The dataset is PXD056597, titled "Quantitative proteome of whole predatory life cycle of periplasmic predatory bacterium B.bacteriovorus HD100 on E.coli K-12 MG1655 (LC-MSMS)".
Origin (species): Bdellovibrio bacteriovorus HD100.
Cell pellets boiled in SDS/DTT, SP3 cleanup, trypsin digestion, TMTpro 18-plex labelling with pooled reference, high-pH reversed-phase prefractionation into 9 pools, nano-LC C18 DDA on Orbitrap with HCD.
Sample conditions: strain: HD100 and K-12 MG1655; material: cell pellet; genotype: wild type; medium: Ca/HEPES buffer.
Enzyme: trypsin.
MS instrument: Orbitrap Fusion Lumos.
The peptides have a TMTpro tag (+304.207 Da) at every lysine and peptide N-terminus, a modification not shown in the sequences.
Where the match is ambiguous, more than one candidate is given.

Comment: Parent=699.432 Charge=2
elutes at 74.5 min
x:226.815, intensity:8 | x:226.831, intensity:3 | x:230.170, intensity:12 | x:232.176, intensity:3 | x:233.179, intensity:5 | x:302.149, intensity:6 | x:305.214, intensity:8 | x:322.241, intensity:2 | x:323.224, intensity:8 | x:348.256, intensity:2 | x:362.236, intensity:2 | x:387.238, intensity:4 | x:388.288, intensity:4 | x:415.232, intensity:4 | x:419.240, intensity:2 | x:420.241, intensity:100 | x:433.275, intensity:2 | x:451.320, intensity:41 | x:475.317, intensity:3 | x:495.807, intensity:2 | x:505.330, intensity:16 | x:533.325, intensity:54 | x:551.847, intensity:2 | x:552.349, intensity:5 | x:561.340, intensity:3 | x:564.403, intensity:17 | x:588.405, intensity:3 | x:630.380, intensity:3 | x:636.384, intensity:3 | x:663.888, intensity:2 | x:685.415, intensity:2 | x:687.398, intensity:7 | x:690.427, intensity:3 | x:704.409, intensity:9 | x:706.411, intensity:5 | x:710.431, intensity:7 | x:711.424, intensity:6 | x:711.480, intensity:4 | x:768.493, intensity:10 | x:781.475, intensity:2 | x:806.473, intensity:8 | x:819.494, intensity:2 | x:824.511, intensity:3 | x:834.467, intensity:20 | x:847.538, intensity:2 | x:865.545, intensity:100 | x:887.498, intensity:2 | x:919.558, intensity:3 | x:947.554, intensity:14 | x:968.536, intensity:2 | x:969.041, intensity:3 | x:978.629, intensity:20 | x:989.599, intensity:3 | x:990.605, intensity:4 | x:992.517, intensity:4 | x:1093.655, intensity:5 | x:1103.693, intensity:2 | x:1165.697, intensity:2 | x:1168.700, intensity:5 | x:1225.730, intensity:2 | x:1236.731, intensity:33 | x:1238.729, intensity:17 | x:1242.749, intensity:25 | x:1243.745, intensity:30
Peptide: DIPGFIK 0.98
Monoisotopic mass: 1396.8575 Da
Organism: Bdellovibrio bacteriovorus
Neutral mass: 1396.849 Da
Fragment assignments: 302.149 internal PGF, 305.214 whole tag, 415.232 internal IPGF, 420.241 b1, 433.275 y5²⁺, 451.320 y1, 505.330 a2, 533.325 b2, 564.403 y2, 630.380 b3, 687.398 b4, 690.427 precursor-H2O²⁺, 768.493 y4, 806.473 a5, 834.467 b5, 865.545 y5, 919.558 a6, 947.554 b6, 978.629 y6